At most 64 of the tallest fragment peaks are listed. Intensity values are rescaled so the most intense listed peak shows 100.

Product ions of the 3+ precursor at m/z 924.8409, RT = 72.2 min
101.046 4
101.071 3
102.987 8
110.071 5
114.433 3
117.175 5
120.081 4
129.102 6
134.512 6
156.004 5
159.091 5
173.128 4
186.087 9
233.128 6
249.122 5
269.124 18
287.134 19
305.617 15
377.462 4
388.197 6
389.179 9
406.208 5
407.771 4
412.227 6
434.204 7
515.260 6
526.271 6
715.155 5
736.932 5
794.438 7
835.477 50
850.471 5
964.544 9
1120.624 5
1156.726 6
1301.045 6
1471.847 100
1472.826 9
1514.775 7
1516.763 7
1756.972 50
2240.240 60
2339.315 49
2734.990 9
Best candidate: ANTFVAELK[Acetyl]GLDPARVNVPVIGGHAGK
Assignment confidence: 0.90
Runners-up: -
Modifications: acetylation on K9 | Calculated monoisotopic mass: 2771.5082 Da | Precursor error: -2.7 ppm | Share of listed intensity explained: 73% | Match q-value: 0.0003 | Organism: Mus musculus | Residues whose order the peaks leave open: A1-N2, A6-K9, L11-D12, P13-V18, P19-I21, H24-K27
Fragment annotation: 412.227 y4; 526.271 y6; 835.477 y9; 1471.847 y15; 850.471 y17 2+; 1756.972 y18; 2240.240 y22; 1120.624 y22 2+; 2339.315 y23; 186.087 b2; 287.134 b3; 434.204 b4; 129.102 y1-H2O; 269.124 b3-H2O; 515.260 b5-H2O; 406.208 a4; 249.122 int TF; 110.071 imm. H; 120.081 imm. F

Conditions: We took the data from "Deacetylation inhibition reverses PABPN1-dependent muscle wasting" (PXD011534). Sample source (organism): Mus musculus. The sample: genotype: PABPN1 knockdown (shRNA); extract: acetyl-lysine peptide enrichment. The peptides result from digestion with trypsin. The instrument used was Q Exactive.